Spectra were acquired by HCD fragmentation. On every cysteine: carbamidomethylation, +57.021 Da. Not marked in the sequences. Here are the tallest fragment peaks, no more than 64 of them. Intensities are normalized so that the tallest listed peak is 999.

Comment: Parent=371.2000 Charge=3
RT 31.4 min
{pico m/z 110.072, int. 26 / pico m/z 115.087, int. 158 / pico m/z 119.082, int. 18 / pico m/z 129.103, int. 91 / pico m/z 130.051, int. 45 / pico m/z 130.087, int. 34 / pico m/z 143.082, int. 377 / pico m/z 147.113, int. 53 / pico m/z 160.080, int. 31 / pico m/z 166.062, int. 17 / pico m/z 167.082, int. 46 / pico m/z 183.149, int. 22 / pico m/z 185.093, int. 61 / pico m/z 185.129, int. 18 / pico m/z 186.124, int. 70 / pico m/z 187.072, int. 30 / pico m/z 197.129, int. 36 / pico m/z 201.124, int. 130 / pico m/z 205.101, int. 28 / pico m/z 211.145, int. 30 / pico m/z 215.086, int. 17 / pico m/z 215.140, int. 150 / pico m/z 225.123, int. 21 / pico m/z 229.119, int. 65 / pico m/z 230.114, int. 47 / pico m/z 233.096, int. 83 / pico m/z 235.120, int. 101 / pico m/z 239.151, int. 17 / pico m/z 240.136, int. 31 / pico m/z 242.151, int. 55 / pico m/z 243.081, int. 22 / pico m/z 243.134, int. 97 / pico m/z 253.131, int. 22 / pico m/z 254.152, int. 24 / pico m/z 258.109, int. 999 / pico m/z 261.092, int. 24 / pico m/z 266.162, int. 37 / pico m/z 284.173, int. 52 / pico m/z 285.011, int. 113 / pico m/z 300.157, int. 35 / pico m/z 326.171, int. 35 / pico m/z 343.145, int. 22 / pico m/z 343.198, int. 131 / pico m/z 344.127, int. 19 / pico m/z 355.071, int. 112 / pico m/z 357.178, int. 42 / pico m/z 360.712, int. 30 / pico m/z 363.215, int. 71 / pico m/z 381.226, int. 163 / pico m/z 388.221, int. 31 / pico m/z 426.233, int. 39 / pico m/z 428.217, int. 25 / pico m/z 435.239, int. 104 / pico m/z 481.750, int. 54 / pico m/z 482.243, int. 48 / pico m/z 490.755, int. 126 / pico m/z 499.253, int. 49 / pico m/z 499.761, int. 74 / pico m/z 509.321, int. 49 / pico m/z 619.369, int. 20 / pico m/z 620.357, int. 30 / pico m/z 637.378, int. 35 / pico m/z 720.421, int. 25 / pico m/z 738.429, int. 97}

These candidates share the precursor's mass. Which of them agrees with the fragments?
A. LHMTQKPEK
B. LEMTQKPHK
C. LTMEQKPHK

(B)

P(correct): 90%
Assignments: 110.072 (imm. H), 129.103 (y_1-H2O), 130.087 (y_1-NH3), 147.113 (y_1), 215.140 (a_2), 225.123 (b_2-H2O), 243.134 (b_2), 266.162 (y_2-H2O), 284.173 (y_2), 360.712 (y_6-H2O++), 363.215 (y_3-H2O), 381.226 (y_3), 426.233 (y_7-H2O++), 435.239 (y_7++), 490.755 (y_8-H2O++), 499.761 (y_8++), 509.321 (y_4), 620.357 (y_5-NH3), 637.378 (y_5), 720.421 (y_6-H2O), 738.429 (y_6)